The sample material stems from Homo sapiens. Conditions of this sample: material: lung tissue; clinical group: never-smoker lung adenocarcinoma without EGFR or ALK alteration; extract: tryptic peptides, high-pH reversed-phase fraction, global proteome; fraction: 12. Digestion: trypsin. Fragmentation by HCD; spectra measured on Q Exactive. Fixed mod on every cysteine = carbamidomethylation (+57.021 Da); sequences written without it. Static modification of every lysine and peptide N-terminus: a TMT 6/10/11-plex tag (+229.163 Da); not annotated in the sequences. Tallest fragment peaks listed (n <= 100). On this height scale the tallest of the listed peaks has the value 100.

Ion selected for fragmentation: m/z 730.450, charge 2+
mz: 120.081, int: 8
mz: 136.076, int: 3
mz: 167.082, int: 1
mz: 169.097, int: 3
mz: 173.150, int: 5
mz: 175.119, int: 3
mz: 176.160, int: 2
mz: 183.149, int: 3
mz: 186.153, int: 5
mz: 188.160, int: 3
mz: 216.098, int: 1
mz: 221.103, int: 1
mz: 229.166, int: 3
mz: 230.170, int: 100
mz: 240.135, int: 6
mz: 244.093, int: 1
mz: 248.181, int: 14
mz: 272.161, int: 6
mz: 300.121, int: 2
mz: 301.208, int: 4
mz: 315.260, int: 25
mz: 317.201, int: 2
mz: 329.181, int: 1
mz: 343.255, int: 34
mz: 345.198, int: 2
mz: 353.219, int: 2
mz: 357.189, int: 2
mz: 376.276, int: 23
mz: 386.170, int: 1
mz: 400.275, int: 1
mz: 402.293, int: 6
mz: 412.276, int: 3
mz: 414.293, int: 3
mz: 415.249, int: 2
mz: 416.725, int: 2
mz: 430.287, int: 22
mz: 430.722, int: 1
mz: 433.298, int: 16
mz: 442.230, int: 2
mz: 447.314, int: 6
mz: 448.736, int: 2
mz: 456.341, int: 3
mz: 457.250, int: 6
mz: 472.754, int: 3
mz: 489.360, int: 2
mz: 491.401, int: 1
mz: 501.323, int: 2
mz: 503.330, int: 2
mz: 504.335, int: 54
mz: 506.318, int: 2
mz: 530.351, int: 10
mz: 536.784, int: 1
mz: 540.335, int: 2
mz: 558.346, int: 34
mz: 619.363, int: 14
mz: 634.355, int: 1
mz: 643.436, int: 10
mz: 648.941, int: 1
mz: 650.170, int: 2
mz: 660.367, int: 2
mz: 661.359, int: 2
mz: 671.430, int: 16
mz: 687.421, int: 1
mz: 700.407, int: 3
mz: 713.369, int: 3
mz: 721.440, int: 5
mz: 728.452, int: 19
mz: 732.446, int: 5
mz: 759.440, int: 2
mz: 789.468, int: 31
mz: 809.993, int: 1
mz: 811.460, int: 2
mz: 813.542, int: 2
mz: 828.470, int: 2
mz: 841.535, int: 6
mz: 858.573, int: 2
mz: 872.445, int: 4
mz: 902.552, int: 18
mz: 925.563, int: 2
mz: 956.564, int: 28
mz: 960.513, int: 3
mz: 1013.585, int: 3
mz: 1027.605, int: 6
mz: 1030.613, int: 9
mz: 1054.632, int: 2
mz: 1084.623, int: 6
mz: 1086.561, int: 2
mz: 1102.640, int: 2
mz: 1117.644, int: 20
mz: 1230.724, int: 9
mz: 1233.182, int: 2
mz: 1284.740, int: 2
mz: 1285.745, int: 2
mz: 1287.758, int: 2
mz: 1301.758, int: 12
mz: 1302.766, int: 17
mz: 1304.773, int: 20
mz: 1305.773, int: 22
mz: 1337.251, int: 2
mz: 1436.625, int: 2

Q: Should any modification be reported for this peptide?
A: No modification to report.

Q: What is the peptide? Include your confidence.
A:
1. LSQLGLDAGK (0.99)

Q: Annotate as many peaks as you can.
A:
* 216.10 = SQ internal
* 230.17 = whole tag
* 244.09 = DAG internal
* 315.26 = a1
* 329.18 = SQL internal
* 343.26 = b1
* 376.28 = y1
* 402.29 = a2
* 412.28 = b2-H2O
* 430.29 = b2
* 433.30 = y2
* 504.34 = y3
* 530.35 = a3
* 540.34 = b3-H2O
* 558.35 = b3
* 619.36 = y4
* 643.44 = a4
* 671.43 = b4
* 721.44 = parent-H2O^2
* 728.45 = b5
* 732.45 = y5
* 789.47 = y6
* 813.54 = a6
* 841.54 = b6
* 902.55 = y7
* 956.56 = b7
* 1013.59 = y8-NH3
* 1027.61 = b8
* 1030.61 = y8
* 1084.62 = b9
* 1117.64 = y9

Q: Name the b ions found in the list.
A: b1, b2, b3, b4, b5, b6, b7, b8 and b9.

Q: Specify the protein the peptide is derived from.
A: TGF-beta-activated kinase 1 and MAP3K7-binding protein 1 (TAB1, Q15750), residues 218 to 227.

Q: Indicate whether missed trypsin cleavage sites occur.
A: Count: 0.

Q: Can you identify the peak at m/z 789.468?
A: The ion at m/z 789.468 is y6, corresponding to the last 6 residues (GLDAGK), charge 1+.